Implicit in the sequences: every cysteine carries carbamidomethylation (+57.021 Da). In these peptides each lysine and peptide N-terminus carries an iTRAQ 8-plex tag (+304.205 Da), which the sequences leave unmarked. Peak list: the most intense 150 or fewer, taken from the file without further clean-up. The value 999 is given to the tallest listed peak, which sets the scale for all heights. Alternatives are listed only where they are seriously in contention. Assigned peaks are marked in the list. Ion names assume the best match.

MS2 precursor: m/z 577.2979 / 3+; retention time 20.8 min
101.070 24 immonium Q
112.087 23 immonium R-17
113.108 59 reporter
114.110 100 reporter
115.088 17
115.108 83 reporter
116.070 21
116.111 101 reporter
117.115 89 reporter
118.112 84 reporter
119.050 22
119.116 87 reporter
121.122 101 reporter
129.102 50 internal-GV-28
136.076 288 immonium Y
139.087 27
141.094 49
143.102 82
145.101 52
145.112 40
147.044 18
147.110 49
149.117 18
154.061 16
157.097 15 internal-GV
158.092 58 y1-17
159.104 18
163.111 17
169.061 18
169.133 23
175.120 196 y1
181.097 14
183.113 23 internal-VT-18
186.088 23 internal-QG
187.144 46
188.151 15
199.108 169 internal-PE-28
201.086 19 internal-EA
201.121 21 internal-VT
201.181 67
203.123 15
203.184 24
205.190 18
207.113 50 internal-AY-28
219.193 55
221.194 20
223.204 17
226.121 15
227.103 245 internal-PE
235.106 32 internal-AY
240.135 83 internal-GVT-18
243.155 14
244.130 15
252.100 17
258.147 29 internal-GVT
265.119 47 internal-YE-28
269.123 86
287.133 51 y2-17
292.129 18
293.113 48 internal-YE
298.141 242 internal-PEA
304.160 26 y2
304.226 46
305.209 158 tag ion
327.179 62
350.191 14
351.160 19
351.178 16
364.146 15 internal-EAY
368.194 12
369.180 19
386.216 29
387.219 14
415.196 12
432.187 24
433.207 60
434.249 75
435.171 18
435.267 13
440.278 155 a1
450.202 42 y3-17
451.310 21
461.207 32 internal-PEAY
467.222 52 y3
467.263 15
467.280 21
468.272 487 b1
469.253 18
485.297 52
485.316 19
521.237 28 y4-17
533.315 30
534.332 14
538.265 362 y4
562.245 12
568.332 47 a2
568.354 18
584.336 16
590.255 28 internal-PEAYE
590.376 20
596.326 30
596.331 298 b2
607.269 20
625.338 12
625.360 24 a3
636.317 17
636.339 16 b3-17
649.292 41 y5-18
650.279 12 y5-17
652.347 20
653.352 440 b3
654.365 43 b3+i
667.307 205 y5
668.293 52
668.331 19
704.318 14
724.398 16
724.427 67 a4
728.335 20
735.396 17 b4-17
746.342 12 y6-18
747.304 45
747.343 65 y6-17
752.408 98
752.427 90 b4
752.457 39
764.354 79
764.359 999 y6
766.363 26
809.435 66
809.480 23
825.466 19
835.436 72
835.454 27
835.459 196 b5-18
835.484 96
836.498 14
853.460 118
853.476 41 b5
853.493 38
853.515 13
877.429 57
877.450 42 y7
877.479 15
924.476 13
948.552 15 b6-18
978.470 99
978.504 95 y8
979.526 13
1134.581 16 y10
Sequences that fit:
- YQGVTIPEAYER | 0.99
Monoisotopic mass: 1728.8990 Da; Precursor mass error: -15.6 ppm; Intensity explained: 70%; Cleavages seen: 11 of 11; Residues whose order the peaks leave open: none

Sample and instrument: Source organism: Arachis hypogaea. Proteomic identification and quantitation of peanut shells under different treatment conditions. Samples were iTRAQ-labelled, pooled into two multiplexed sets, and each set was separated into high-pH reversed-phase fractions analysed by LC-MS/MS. The sample: run type: fraction series; material: shell; extract: high-pH reversed-phase peptide fraction; itraq channels: mixed treatment conditions. Enzyme used for proteolysis: trypsin. Acquisition instrument: TripleTOF 5600.